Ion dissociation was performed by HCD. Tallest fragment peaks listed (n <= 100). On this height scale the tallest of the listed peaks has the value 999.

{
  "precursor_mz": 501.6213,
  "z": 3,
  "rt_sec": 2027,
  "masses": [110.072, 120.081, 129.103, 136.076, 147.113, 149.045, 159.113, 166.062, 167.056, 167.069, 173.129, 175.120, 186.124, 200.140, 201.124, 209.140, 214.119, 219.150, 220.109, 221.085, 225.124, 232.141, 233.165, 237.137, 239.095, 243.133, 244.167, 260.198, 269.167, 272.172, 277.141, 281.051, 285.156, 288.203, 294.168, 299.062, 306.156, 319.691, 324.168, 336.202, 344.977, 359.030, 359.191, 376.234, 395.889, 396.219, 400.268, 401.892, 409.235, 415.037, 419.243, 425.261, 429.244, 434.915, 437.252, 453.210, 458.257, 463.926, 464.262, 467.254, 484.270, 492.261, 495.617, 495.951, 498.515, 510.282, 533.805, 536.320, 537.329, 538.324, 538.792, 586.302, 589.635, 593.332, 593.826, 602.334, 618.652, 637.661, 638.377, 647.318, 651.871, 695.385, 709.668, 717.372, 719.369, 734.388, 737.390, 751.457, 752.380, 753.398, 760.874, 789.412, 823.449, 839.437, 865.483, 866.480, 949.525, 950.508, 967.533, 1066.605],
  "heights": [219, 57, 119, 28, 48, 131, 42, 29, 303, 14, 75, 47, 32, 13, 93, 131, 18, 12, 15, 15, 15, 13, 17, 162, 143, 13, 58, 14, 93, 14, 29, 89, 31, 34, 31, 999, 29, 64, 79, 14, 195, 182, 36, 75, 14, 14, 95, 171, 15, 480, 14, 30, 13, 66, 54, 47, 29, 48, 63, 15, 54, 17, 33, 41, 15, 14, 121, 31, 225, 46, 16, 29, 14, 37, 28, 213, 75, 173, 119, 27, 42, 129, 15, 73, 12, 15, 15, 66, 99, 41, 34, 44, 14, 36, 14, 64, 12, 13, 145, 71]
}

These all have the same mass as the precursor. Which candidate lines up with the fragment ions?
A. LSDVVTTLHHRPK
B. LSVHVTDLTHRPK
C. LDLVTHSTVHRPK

Selected: B, LSVHVTDLTHRPK. Matches (b and y ions) = 8 for A, 21 for B and 6 for C.

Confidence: 0.99
Assignments: 147.113 = y1; 244.167 = y2; 400.268 = y3; 537.329 = y4; 269.167 = y4²⁺; 638.377 = y5; 319.691 = y5²⁺; 751.457 = y6; 376.234 = y6²⁺; 866.480 = y7; 967.533 = y8; 484.270 = y8²⁺; 1066.605 = y9; 533.805 = y9²⁺; 602.334 = y10²⁺; 401.892 = y10³⁺; 651.871 = y11²⁺; 434.915 = y11³⁺; 695.385 = y12²⁺; 463.926 = y12³⁺; 201.124 = b2; 437.252 = b4; 536.320 = b5; 865.483 = b8; 129.103 = y1-H2O; 949.525 = y8-H2O; 950.508 = y8-NH3; 593.332 = y10-H2O²⁺; 593.826 = y10-NH3²⁺; 419.243 = b4-H2O; 734.388 = b7-H2O; 173.129 = a2; 495.617 = precursor-H2O³⁺; 495.951 = precursor-NH3³⁺; 306.156 = int(SVH-H2O); 324.168 = int(SVH); 336.202 = int(VHV); 453.210 = int(HVTD); 110.072 = imm H; 464.262 = y12³⁺+i